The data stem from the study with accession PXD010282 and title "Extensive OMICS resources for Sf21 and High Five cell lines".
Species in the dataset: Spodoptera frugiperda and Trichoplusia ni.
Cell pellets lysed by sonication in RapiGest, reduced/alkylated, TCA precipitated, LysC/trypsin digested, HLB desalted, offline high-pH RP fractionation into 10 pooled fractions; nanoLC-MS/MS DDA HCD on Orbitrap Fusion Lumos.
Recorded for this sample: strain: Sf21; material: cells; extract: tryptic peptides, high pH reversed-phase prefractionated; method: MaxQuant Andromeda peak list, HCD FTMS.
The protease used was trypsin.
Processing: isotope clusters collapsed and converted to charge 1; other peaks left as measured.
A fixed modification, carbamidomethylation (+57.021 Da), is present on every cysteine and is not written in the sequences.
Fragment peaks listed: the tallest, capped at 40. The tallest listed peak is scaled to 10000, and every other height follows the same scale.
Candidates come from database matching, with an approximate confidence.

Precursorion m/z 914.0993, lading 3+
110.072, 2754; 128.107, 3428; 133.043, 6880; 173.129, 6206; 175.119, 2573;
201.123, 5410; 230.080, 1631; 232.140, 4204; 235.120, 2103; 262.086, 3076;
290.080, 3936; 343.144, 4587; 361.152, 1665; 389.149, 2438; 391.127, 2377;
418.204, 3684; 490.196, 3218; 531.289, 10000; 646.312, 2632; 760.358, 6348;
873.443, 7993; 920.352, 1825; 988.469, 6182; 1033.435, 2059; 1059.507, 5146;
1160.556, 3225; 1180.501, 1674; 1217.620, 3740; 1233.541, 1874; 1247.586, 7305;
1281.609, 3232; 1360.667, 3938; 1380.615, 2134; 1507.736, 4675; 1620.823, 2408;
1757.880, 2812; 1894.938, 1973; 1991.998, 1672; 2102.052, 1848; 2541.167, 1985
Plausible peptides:
1. VTCEVCPHHLFLSTADINDIGEGR (prob. 99%)
Modified residues: only the fixed ones
Precursor error: +0.6 ppm
Bonds covered: 20 of 23
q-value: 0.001
Explained peaks:
- 175.119: y1
- 232.140: y2
- 418.204: y4
- 531.289: y5
- 646.312: y6
- 760.358: y7
- 873.443: y8
- 988.469: y9
- 1059.507: y10
- 1160.556: y11
- 1247.586: y12
- 1360.667: y13
- 1507.736: y14
- 1620.823: y15
- 1757.880: y16
- 1894.938: y17
- 1991.998: y18
- 201.123: b2
- 361.152: b3
- 490.196: b4
- 1233.541: b10
- 1380.615: b11
- 343.144: b3-H2O
- 173.129: a2
- 235.120: internal PH
- 262.086: internal TC
- 290.080: internal CE
- 389.149: internal CEV
- 391.127: internal TCE
- 110.072: immonium H
- 133.043: immonium C(cam)